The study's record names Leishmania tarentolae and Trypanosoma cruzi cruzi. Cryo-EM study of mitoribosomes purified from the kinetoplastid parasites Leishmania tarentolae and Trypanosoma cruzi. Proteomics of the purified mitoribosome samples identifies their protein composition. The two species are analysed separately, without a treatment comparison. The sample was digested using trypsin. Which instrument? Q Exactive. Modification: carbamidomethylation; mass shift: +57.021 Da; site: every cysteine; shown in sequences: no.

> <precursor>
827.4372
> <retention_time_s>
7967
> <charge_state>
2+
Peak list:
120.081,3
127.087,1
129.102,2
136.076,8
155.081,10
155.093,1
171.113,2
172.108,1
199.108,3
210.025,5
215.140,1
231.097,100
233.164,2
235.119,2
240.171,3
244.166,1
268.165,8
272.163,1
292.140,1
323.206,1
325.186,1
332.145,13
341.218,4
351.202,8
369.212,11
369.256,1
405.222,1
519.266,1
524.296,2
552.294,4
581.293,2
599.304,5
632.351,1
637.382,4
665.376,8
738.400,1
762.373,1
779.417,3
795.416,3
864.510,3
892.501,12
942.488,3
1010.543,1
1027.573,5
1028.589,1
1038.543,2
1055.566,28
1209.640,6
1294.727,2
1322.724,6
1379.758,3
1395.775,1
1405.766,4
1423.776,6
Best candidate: FIGPHINLYPGLTPD 99%
PTMs: none
Molecular formula: C79H116N18O21
Monoisotopic mass: 1652.8562 Da
Matched intensity: 87%
Backbone bonds with an ion: 8 of 14
Source protein: Uncharacterized protein (LtaPh_0302100, A0A640K950)
Residues: 472-486
Taxon: Leishmania tarentolae
Stretches of unproven order: F1-H5, P10-G11, P14-D15
Peak labels:
231.097	y2
332.145	y3
599.304	y6
762.373	y7
552.294	b5
665.376	b6
779.417	b7
892.501	b8
1055.566	b9
1209.640	b11
1322.724	b12
1423.776	b13
581.293	y6-H2O
1038.543	b9-NH3
1405.766	b13-H2O
233.164	a2
524.296	a5
637.382	a6
864.510	a8
1027.573	a9
1294.727	a12
1395.775	a13
127.087	int. GP-CO
155.081	int. GP
171.113	int. IG
199.108	int. TP
215.140	int. LT
235.119	int. PH
268.165	int. IGP
292.140	int. GPH
341.218	int. INL
369.212	int. PGLT
405.222	int. IGPH
120.081	immonium F
136.076	immonium Y